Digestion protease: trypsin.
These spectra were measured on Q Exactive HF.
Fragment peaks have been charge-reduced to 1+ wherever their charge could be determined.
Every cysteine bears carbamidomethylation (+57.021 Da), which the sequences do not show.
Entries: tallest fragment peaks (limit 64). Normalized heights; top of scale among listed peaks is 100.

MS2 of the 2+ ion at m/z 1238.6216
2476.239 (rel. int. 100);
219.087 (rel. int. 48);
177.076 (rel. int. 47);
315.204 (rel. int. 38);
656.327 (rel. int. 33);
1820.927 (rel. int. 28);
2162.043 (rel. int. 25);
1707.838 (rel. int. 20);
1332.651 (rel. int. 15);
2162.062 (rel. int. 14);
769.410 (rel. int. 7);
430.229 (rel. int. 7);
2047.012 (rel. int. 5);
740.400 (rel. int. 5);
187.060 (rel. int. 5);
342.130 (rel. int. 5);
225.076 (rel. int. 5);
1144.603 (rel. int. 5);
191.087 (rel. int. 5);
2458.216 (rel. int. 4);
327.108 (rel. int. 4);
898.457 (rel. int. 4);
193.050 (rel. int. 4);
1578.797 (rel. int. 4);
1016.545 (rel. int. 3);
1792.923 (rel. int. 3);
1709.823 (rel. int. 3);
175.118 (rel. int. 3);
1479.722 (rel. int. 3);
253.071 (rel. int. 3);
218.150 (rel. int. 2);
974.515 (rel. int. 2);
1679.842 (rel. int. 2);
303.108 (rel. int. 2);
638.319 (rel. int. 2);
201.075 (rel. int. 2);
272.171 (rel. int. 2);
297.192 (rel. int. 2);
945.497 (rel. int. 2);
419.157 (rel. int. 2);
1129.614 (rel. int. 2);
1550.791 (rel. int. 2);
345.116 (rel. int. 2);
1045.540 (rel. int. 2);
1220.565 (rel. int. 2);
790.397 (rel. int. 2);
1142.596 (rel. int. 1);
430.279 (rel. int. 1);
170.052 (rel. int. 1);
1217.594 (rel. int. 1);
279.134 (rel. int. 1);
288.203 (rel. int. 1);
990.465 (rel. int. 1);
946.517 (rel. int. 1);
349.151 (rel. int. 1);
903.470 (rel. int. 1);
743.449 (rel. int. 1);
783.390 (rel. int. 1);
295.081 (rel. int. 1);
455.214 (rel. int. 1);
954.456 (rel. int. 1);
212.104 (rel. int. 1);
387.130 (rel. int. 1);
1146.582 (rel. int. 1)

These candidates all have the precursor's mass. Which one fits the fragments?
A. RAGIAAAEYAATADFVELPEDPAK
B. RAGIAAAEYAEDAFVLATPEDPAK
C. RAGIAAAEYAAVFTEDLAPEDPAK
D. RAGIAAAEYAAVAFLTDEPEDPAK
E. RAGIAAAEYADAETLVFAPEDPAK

The answer is A, RAGIAAAEYAATADFVELPEDPAK. b and y ion matches: 19 for A, 10 for B, 13 for C, 13 for D and 10 for E.

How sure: 0.99
Ions assigned: y2 (218.150); y3-18 (297.192); y3 (315.204); internal-PED (342.130); y4 (430.229); internal-LPED (455.214); y6-18 (638.319); y6 (656.327); b8 (740.400); y7 (769.410); y8 (898.457); b9 (903.470); a10 (946.517); b10 (974.515); b11 (1045.540); y10 (1144.603); b12 (1146.582); b14 (1332.651); b15 (1479.722); a16 (1550.791); b16 (1578.797); a17 (1679.842); b17 (1707.838); a18 (1792.923); b18 (1820.927); b20 (2047.012); b21 (2162.043); prec (2476.239)